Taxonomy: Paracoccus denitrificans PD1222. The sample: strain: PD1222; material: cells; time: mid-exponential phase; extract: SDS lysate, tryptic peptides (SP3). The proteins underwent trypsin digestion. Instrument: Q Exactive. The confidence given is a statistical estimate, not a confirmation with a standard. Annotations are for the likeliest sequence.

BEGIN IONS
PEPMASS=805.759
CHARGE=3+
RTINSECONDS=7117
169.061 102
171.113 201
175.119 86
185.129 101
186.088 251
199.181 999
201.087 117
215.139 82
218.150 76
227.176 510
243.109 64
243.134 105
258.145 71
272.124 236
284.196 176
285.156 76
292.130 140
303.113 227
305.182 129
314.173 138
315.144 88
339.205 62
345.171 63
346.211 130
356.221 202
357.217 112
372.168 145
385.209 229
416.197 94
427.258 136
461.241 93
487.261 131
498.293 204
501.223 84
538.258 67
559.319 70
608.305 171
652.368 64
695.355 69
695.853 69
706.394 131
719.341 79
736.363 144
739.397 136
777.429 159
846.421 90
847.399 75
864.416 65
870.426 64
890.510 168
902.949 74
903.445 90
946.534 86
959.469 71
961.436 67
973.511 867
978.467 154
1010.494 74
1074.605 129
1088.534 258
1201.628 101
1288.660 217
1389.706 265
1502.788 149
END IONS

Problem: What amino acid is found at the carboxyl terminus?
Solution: It is lysine (K).

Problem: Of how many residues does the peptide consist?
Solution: The peptide is 23 residues long.

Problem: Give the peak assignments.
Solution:
mz,ion
218.150,y2 +AK
305.182,y3 +S
652.368,y6 +SFL
739.397,y7 +S
973.511,y9 +PH
487.261,y9^2
1088.534,y10 +D
1201.628,y11 +L
1288.660,y12 +S
1389.706,y13 +T
695.355,y13^2
1502.788,y14 +L
902.949,y17^2 +NGM
227.176,b2 +LI
356.221,b3 +E
427.258,b4 +A
498.293,b5 +A
199.181,a2
185.129,internal AI
201.087,internal EA
215.139,internal LT
243.134,internal IE
272.124,internal EAA
285.156,internal ING
303.113,internal NGM
314.173,internal IEA
385.209,internal IEAA
416.197,internal INGM
695.853,y13^2+i
903.445,y17^2+i

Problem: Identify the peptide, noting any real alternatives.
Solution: LIEAAINGMLTSLDPHSSFLSAK
Reliability: 99%
Likely co-fragmented peptide: GQWWQLAVADEDTAKEVEALNQQFDAQK (4+), giving b2 186.088, y3 346.211, b3 372.168, y5 608.305, y6 736.363, y7 864.416, b7 870.426, y8 978.467